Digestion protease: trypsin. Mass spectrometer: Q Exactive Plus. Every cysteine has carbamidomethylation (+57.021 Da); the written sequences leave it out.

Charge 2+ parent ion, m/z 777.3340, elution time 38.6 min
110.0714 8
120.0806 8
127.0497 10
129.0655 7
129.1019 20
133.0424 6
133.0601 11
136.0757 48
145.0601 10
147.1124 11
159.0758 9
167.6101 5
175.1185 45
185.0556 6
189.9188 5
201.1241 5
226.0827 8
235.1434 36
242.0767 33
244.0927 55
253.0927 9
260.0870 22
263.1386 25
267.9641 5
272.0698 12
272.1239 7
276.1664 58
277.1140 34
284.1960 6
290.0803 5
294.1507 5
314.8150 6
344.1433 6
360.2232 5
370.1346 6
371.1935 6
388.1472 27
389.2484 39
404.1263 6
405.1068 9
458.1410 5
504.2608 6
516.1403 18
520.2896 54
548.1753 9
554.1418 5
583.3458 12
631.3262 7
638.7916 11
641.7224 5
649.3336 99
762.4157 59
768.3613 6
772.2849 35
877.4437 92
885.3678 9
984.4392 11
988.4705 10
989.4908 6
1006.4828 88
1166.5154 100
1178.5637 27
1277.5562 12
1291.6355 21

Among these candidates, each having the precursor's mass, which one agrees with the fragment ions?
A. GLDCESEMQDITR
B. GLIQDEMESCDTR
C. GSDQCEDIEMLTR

C; GSDQCEDIEMLTR.

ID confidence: 99%
Ions assigned: 175.1185 y1 +R, 276.1664 y2 +T, 389.2484 y3 +L, 520.2896 y4 +M, 649.3336 y5 +E, 762.4157 y6 +I, 877.4437 y7 +D, 1006.4828 y8 +E, 1166.5154 y9 +C, 145.0601 b2 +GS, 260.0870 b3 +D, 388.1472 b4 +Q, 548.1753 b5 +C, 631.3262 y5-H2O, 988.4705 y8-H2O, 1277.5562 y10-NH3, 638.7916 y10-H2O^2+, 127.0497 b2-H2O, 242.0767 b3-H2O, 370.1346 b4-H2O, 244.0927 internal-DQ, 272.0698 internal-CE-H2O, 290.0803 internal-CE, 405.1068 internal-CED, 133.0424 C(cam) immonium